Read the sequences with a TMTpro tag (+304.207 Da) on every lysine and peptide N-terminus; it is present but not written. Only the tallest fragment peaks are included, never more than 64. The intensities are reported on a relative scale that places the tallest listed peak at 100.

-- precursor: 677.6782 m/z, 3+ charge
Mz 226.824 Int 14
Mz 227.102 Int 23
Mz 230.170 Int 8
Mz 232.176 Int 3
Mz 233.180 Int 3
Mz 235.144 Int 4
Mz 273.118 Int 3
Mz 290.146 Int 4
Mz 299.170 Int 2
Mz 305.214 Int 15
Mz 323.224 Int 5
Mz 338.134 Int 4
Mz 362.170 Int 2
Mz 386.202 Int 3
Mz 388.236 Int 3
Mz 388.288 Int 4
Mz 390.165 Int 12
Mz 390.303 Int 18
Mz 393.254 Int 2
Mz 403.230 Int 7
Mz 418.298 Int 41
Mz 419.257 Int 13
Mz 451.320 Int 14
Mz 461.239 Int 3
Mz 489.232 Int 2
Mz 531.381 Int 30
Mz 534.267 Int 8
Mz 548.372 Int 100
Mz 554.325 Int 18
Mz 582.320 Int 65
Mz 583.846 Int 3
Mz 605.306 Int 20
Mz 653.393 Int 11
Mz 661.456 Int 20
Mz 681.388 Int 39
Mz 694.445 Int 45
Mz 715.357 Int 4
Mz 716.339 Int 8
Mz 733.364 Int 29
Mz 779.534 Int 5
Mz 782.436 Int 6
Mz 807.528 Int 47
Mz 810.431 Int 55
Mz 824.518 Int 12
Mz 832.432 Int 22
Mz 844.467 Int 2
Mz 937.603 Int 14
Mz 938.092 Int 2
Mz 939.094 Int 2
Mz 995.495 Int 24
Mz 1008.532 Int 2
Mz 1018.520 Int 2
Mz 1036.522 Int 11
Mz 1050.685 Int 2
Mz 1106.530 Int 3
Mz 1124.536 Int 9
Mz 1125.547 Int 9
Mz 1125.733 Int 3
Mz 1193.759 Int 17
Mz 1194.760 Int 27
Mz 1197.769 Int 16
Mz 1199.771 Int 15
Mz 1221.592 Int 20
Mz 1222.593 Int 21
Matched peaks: 273.12 [y(2)-NH3+], 290.15 [y(2)+], 299.17 [int. VQA], 305.21 [cleaved tag], 386.20 [y(3)-NH3+], 390.17 [int. PEY], 403.23 [y(3)+], 419.26 [b(2)+], 489.23 [int. YVEP], 534.27 [y(4)+], 554.33 [a(3)+], 582.32 [b(3)+], 605.31 [y(5)+], 653.39 [a(4)+], 681.39 [b(4)+], 715.36 [y(6)-H2O+], 716.34 [y(6)-NH3+], 733.36 [y(6)+], 782.44 [a(5)+], 810.43 [b(5)+], 832.43 [y(7)+], 995.50 [y(8)+], 1008.53 [a(7)+], 1018.52 [b(7)-H2O+], 1036.52 [b(7)+], 1106.53 [y(9)-H2O+], 1124.54 [y(9)+], 1125.55 [y(9)+ 13C], 1221.59 [y(10)+], 1222.59 [y(10)+ 13C]
Candidate sequences:
#1 GGYVEPEYVQAMLDR, probability 0.99
Elemental formula: C84[13C]7H140N20[15N]2O28S; Mass error: +1.2 ppm; Observed mass: 2030.013 Da; Order not fixed by the main ion series: G1-G2, D14-R15

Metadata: Peptides were generated by digestion with trypsin. Acquired on Orbitrap Fusion Lumos.